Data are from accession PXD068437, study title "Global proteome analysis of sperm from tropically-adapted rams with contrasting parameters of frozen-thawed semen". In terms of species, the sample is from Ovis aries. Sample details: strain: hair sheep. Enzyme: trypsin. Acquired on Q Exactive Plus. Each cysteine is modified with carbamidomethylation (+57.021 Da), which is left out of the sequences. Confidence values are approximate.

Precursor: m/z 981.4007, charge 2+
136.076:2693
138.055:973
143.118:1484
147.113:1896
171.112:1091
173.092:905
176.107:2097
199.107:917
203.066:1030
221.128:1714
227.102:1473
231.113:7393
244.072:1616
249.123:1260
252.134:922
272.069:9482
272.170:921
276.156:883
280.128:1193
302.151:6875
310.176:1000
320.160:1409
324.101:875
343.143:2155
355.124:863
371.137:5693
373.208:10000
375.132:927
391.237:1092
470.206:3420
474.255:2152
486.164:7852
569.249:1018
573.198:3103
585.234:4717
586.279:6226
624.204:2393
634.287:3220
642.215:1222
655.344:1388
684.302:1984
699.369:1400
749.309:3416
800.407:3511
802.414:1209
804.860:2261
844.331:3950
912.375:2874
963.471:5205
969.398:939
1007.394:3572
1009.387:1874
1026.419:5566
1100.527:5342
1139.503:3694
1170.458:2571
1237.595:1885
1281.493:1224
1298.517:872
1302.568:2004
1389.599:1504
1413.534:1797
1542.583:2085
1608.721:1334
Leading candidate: (pyro)-QCVDSSYLNYDCTPEK (firm)
Mods: cyclisation to pyroglutamate on the N-terminus
Elemental formula: C82H120N20O32S2
Calculated monoisotopic mass: 1960.7819 Da
Backbone bonds with an ion: 14 of 15
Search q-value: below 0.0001
Annotation:
136.076:2693 [Imm-Y]
138.055:973 [?]
143.118:1484 [?]
147.113:1896 [y1]
171.112:1091 [int. TP-28]
173.092:905 [?]
176.107:2097 [?]
199.107:917 [int. TP]
203.066:1030 [int. DS]
221.128:1714 [?]
227.102:1473 [int. PE]
231.113:7393 [?]
244.072:1616 [a2]
249.123:1260 [?]
252.134:922 [?]
272.069:9482 [b2]
272.170:921 [?]
276.156:883 [y2]
280.128:1193 [?]
302.151:6875 [?]
310.176:1000 [?]
320.160:1409 [?]
324.101:875 [?]
343.143:2155 [a3]
355.124:863 [?]
371.137:5693 [b3]
373.208:10000 [y3]
375.132:927 [int. CVD]
391.237:1092 [?]
470.206:3420 [?]
474.255:2152 [y4]
486.164:7852 [b4]
569.249:1018 [?]
573.198:3103 [b5]
585.234:4717 [?]
586.279:6226 [?]
624.204:2393 [?]
634.287:3220 [y5]
642.215:1222 [b6-18]
655.344:1388 [?]
684.302:1984 [?]
699.369:1400 [?]
749.309:3416 [y6]
800.407:3511 [?]
802.414:1209 [?]
804.860:2261 [?]
844.331:3950 [?]
912.375:2874 [y7]
963.471:5205 [?]
969.398:939 [?]
1007.394:3572 [?]
1009.387:1874 [y8-17]
1026.419:5566 [y8]
1100.527:5342 [?]
1139.503:3694 [y9]
1170.458:2571 [?]
1237.595:1885 [?]
1281.493:1224 [?]
1298.517:872 [?]
1302.568:2004 [y10]
1389.599:1504 [y11]
1413.534:1797 [?]
1542.583:2085 [?]
1608.721:1334 [?]
Another precursor seems to contribute: FTAVEDQYYCVDCYK, 2+, precursor 980.91. Ions: 249.12 = b2; 310.18 = y2; 320.16 = b3; 470.21 = y3; 585.23 = y4; 684.30 = y5; 844.33 = y6; 1007.39 = y7; 1170.46 = y8; 1298.52 = y9; 1542.58 = y11